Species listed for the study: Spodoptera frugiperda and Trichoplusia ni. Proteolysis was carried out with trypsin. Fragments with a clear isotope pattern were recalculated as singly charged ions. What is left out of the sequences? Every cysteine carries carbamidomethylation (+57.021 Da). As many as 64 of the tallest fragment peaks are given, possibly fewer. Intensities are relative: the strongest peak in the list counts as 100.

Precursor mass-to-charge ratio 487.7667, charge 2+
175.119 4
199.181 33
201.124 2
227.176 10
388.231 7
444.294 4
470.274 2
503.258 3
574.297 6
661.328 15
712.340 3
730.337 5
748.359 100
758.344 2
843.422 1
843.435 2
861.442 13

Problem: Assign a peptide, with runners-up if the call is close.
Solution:
1. LLSSADNVR (0.99)

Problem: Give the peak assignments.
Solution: {"y1": 175.12, "y3": 388.23, "y4": 503.26, "y5": 574.30, "y6": 661.33, "y7": 748.36, "y8": 861.44, "b2": 227.18, "y8-H2O": 843.44, "a2": 199.18, "internal-LS": 201.12}